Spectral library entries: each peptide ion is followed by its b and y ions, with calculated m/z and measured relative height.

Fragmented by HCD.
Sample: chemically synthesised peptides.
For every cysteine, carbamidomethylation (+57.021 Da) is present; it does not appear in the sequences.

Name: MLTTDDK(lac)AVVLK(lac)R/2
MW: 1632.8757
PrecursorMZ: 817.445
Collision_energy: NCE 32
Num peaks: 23
175.119 100 y1
245.132 49 b2
346.180 24 b3
375.235 28 y2
447.227 2 b4
488.319 52 y3
562.254 6 b5
587.388 51 y4
630.331 3 b11(2+)
644.859 2 y10(2+)
677.281 11 b6
686.456 32 y5
695.383 4 y11(2+)
730.389 3 b12(2+)
757.493 58 y6
948.434 1 b8
957.609 32 y7
1047.503 1 b9
1072.636 29 y8
1187.663 37 y9
1288.711 32 y10
1389.758 40 y11
1502.842 1 y12

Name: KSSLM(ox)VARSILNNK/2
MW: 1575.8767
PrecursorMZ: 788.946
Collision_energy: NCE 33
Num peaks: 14
147.113 50 y1
216.134 3 b2
261.156 96 y2
375.199 100 y3
488.283 56 y4
488.766 2 b9(2+)
601.367 67 y5
976.524 77 b9
1089.609 65 b10
1202.693 27 b11
1274.725 9 y11
1316.735 15 b12
1430.778 5 b13
1448.789 5 y13

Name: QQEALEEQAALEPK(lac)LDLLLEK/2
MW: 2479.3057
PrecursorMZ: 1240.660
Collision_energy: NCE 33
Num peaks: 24
147.113 8 y1
257.124 17 b2
276.155 10 y2
386.167 19 b3
389.239 15 y3
457.204 14 b4
502.324 19 y4
570.288 9 b5
615.408 26 y5
699.331 9 b6
730.435 19 y6
828.373 7 b7
843.519 15 y7
956.432 3 b8
1027.469 8 b9
1098.506 6 b10
1140.688 100 y9
1269.730 27 y10
1340.633 3 b12
1382.814 23 y11
1453.851 27 y12
1524.888 16 y13
1652.947 6 y14
1781.990 6 y15

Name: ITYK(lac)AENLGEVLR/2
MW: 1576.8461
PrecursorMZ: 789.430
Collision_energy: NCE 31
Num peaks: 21
175.119 58 y1
215.139 28 b2
288.203 100 y2
378.202 1 b3
387.271 3 y3
516.314 4 y4
573.336 18 y5
578.318 4 b4
600.833 3 y10(2+)
649.356 1 b5
682.364 7 y11(2+)
686.420 8 y6
702.374 1 b12(2+)
800.462 20 y7
929.505 30 y8
1000.542 77 y9
1200.658 22 y10
1290.658 1 b11
1363.722 14 y11
1403.742 1 b12
1464.769 1 y12

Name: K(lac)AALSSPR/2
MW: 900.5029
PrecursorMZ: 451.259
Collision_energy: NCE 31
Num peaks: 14
175.119 23 y1
272.160 31 b2
315.676 1 b6(2+)
315.682 1 y6(2+)
343.198 52 b3
351.201 1 y7(2+)
359.204 13 y3
446.236 33 y4
456.282 2 b4
543.314 1 b5
559.320 36 y5
630.346 100 b6
630.357 100 y6
701.394 47 y7

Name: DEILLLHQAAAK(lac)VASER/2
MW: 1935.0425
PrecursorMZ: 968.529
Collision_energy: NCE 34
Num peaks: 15
175.119 75 y1
245.077 40 b2
358.161 67 b3
471.245 40 b4
584.329 24 b5
620.326 29 y11(2+)
761.415 25 y6
832.452 17 y7
903.489 22 y8
962.531 44 b8
974.527 100 y9
1102.585 68 y10
1239.644 85 y11
1352.728 30 y12
1465.812 30 y13

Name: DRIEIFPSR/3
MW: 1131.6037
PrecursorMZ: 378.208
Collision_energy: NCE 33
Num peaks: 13
175.119 30 y1
180.106 9 y3(2+)
253.640 1 y4(2+)
257.635 1 b4(2+)
262.151 14 y2
272.135 13 b2
359.204 80 y3
385.219 7 b3
506.272 13 y4
514.262 100 b4
619.356 2 y5
627.346 29 b5
774.414 1 b6

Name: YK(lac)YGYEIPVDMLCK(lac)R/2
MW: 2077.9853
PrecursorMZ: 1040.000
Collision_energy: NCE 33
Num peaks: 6
175.119 58 y1
364.187 100 b2
375.235 11 y2
527.250 16 b3
584.271 10 b4
1552.750 22 y12

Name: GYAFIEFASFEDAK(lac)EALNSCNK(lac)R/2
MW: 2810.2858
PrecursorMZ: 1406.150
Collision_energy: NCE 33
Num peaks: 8
175.119 45 y1
221.092 40 b2
292.129 100 b3
375.235 13 y2
439.198 29 b4
489.278 25 y3
552.282 8 b5
681.324 9 b6

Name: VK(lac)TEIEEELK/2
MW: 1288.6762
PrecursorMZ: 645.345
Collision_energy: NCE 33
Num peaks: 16
147.113 11 y1
260.197 9 y2
300.192 35 b2
389.239 8 y3
401.239 9 b3
518.282 10 y4
530.282 3 b4
572.293 1 b9(2+)
595.811 7 y9(2+)
643.366 1 b5
647.325 12 y5
760.409 16 y6
772.409 2 b6
889.451 18 y7
990.499 100 y8
1190.615 10 y9

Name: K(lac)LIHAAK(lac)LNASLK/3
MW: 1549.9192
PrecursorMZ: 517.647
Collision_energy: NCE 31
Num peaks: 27
147.113 100 y1
260.197 23 y2
282.679 29 b4(2+)
314.207 16 b2
318.197 10 b5(2+)
347.229 11 y3
353.716 4 b6(2+)
418.266 7 y4
423.258 5 y7(2+)
427.292 6 b3
453.774 17 b7(2+)
494.295 4 y9(2+)
562.825 28 y10(2+)
564.350 22 b4
602.856 7 b10(2+)
619.367 14 y11(2+)
635.388 12 b5
646.372 35 b11(2+)
675.909 9 y12(2+)
702.914 2 b12(2+)
706.425 38 b6
845.509 17 y7
906.541 11 b7
916.546 17 y8
987.583 14 y9
1019.625 4 b8
1124.642 3 y10